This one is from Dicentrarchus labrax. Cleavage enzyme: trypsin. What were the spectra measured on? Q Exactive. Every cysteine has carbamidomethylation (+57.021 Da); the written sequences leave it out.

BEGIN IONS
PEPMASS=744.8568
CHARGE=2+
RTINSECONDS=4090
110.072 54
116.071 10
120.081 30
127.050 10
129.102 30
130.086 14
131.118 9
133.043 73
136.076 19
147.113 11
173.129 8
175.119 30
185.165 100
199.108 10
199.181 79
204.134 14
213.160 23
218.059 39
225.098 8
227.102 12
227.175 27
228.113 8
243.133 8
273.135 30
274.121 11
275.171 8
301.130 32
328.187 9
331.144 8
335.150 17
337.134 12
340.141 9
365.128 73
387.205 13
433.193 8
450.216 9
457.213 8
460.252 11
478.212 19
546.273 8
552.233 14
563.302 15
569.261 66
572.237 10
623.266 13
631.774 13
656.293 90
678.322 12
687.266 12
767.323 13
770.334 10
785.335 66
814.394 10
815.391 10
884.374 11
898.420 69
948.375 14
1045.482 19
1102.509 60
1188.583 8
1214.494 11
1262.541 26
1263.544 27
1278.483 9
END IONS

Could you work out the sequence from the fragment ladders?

The precursor sits at m/z 744.8568 with charge 2+, so the neutral mass is 1487.699 Da.

For the y series, read from the C-terminus and start from water plus a proton (19.018):
y1 175.119: +156.101 = R
y2 335.150: +160.031 = C(+57.02)
y4 569.261: +234.111 = a gap (could be A + Y, or F + S, or H + P, in either order)
y5 656.293: +87.032 = S
y6 785.335: +129.042 = E
y7 898.420: +113.085 = L/I
y8 1045.482: +147.062 = F
y9 1102.509: +57.027 = G
y10 1262.541: +160.032 = C(+57.02)
Interval from the last y ion to the full peptide (MH+): 226.17 = perhaps L/I + L/I

The b series goes from the N-terminus, and its starting value is a proton (1.007):
b2 227.175: +226.168 = perhaps L/I + L/I
b3 387.205: +160.030 = C(+57.02)

What the steps support is (226.168 Da)CGFLES(234.111 Da)CR; they leave the rest open. I and L are not distinguished.

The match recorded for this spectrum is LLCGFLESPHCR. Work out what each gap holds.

- LL: calculated 226.168, observed 226.168
- PH: calculated 234.112, observed 234.111
The peptide's calculated mass is 1487.701 Da.

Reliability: 99%
Peak labels: 110.072 imm H, 120.081 imm F, 133.043 imm C(cam), 175.119 y1, 199.181 a2, 218.059 internal CG, 227.175 b2, 243.133 internal LE, 274.121 internal LC, 331.144 internal LCG, 335.150 y2, 365.128 internal CGF, 387.205 b3, 478.212 internal LCGF, 552.233 y4-17, 569.261 y4, 623.266 y10-17^2, 631.774 y10^2, 656.293 y5, 767.323 y6-18, 785.335 y6, 898.420 y7, 1045.482 y8, 1102.509 y9, 1262.541 y10, 1263.544 y10 iso1
Likely interfering peptide: HYGPGWLSMANAGK (2+), giving 147.113 y1, 204.134 y2, 275.171 y3, 301.130 b2, 460.252 y5, 678.322 y7, 1188.583 y12